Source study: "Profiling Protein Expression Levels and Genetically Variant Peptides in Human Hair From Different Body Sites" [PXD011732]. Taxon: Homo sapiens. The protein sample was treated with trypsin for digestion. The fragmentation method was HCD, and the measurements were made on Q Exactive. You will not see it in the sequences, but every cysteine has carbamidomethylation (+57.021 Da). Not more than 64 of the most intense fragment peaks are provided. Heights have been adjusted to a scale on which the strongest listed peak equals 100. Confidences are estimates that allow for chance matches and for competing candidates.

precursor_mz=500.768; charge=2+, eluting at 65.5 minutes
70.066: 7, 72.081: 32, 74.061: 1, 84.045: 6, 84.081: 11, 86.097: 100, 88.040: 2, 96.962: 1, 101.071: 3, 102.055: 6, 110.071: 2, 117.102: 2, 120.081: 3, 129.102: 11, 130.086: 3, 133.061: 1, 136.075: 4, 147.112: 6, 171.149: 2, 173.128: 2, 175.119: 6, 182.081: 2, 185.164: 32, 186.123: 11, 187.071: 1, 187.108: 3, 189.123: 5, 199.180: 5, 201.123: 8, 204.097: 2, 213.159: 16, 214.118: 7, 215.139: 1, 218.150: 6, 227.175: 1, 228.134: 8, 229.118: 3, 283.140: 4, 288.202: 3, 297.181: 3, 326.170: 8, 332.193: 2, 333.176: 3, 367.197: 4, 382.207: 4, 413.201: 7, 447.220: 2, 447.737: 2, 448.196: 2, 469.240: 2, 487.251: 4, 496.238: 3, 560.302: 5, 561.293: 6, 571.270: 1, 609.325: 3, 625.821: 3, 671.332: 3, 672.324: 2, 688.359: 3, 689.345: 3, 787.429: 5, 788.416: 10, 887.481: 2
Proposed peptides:
#1 NVSVSPIDIG	30%
Measured neutral mass: 999.521 Da
Matched peaks:
86.097 imm L/I
72.081 imm V
186.123 a2
326.170 int PID
201.123 int ID-CO
413.201 int SPID
214.118 b2
70.066 imm P
787.429 y8
189.123 y2
382.207 b4-H2O
487.251 b5
283.140 b3-H2O
187.108 int VS
229.118 int ID
469.240 b5-H2O
88.040 imm D